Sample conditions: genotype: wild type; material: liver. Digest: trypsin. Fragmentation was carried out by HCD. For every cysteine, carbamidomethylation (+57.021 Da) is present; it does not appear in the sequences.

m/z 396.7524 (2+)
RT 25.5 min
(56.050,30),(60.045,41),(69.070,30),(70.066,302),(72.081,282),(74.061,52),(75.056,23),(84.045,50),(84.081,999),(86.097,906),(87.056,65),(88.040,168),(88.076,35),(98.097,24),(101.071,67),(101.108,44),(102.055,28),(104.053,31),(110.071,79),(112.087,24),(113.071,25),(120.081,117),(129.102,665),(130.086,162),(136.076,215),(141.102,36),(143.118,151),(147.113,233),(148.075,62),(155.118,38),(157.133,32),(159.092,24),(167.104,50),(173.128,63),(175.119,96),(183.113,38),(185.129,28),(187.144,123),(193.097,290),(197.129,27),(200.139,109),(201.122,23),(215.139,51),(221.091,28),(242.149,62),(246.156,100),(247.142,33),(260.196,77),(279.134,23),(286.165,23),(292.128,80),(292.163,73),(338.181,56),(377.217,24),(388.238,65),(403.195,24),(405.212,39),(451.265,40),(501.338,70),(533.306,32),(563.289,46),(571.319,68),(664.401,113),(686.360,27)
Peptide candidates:
  KYGALLK (0.90)
Chemical formula: C38H65N9O9
Precursor mass error: -0.3 ppm
Bond coverage: 4 of 6
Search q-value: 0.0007
Precursor neutral mass: 791.490 Da
Order not fixed by the main ion series: G3-L5
Ions assigned:
m/z 147.113: y1
m/z 260.196: y2
m/z 501.338: y5
m/z 664.401: y6
m/z 292.163: b2
m/z 533.306: b5
m/z 129.102: y1-H2O
m/z 130.086: y1-NH3
m/z 403.195: b4-NH3
m/z 101.108: a1
m/z 388.238: precursor-NH3^2+
m/z 242.149: internal GAL
m/z 292.128: internal YGA
m/z 405.212: internal YGAL
m/z 84.081: K-NH3 immonium
m/z 86.097: L/I immonium
m/z 136.076: Y immonium